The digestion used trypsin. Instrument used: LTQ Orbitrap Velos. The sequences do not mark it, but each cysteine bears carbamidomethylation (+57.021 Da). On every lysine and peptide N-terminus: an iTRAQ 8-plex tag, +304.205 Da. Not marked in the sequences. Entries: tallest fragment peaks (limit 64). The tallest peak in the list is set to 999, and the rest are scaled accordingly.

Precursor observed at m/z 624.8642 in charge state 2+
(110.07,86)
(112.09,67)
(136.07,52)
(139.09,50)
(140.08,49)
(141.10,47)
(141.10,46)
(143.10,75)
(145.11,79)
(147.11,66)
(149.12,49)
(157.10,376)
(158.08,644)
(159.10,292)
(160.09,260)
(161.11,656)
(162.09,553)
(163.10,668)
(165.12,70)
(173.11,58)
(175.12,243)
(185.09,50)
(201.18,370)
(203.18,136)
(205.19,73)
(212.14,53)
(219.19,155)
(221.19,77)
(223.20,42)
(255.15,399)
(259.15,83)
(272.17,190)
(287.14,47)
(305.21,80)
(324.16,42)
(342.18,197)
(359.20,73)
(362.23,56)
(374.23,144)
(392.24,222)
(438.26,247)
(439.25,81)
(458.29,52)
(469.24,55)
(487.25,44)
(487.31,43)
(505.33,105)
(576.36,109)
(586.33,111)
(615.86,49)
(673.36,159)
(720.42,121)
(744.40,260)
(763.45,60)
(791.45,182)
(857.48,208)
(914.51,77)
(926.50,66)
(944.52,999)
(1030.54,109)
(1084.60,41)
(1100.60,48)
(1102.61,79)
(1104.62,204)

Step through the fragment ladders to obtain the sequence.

A precursor at m/z 624.8642 with charge 2+ means a neutral mass of 1247.714 Da.

Reading from the C-terminal end, the y series starts at water plus a proton (19.018):
y1 175.12: +156.10 = R
y2 272.17: +97.05 = P
y3 359.20: +87.03 = S
y(n) 586.33: +227.13 = tentatively A + R, or L/I + N, or Q + V, order unknown
y(n) 673.36: +87.03 = S
y(n) 744.40: +71.04 = A
y(n) 857.48: +113.08 = L/I
Mass difference, last y ion to MH+: 391.24 = S with the terminal +304.21

b ions, from the N-terminus, starting at a proton (1.007):
b1 392.24: +391.23 = S with the terminal +304.21
b2 505.33: +113.09 = L/I
b3 576.36: +71.03 = A
b5 720.42: +144.06 = tentatively G + S, order unknown
b6 791.45: +71.03 = A

Given the precursor mass, the b ion at 720.42 and the y ion at 586.33 break bonds that are 57.02 apart: G
Given the precursor mass, the b ion at 791.45 and the y ion at 359.20 break bonds that are 99.08 apart: V

Assigned peptide SLASGAVSPR, theoretical mass 1247.714 Da. The mass differences alone cannot distinguish L from I.

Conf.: confident
Explained peaks: immonium R-NH3 112.09 | y1 175.12 | y2-NH3 255.15 | y2 272.17 | y3-NH3 342.18 | y3 359.20 | b1 392.24 | b2-H2O 487.31 | b2 505.33 | b3 576.36 | y6 586.33 | prec-H2O++ 615.86 | y7 673.36 | b5 720.42 | y8 744.40 | b6 791.45 | y9 857.48